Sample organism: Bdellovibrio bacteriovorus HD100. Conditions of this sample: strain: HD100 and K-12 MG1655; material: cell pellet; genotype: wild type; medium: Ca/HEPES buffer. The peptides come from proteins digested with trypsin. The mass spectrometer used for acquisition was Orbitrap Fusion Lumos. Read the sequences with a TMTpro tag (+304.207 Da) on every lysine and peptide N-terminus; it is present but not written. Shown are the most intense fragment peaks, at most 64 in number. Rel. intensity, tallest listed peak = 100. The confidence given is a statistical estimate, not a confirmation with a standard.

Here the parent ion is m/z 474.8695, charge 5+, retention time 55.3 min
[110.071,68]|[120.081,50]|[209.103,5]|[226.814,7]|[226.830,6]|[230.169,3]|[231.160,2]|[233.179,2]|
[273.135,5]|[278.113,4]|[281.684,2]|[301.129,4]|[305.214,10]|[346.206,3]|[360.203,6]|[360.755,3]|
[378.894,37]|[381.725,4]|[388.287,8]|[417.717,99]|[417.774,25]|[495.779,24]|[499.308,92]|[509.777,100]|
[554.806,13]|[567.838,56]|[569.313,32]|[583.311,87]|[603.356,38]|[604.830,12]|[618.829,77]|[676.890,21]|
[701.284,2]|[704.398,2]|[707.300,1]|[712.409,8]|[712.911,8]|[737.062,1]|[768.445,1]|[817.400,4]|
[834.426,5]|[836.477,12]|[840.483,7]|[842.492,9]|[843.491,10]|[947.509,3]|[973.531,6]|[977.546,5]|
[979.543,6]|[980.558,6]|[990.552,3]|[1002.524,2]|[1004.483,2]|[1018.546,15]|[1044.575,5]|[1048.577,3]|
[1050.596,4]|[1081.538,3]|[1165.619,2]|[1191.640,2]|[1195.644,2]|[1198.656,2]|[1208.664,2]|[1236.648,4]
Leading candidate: REEDLAFAHYNLKR
Certainty: confident
Mods: only the fixed ones
Theoretical neutral mass: 2369.3101 Da
Precursor mass error: +0.4 ppm
Bonds covered: 10 of 13
Source protein: Acyl-coenzyme A dehydrogenase (Bd2174, Q6ML47)
Protein positions: 644-657
Order not shown by the fragments: L12-R14
Annotation: 509.777 b6++, 417.717 b4++, 499.308 y5++, 583.311 b7++, 618.829 b8++, 110.071 H immonium, 567.838 y6++, 120.081 F immonium, 603.356 y7++, 378.894 y6+++, 417.774 y4++, 676.890 y8++, 1018.546 b6+, 305.214 intact tag, 712.911 y9++ M+1, 712.409 y9++, 360.203 b3++, 209.103 internal AH, 834.426 b4+, 273.135 internal HY-CO, 817.400 b4-NH3+, 301.129 internal HY, 278.113 internal YN, 1236.648 b8+, 947.509 b5+, 360.755 y3++, 990.552 a6+, 1165.619 b7+, 231.160 b1++, 1208.664 a8+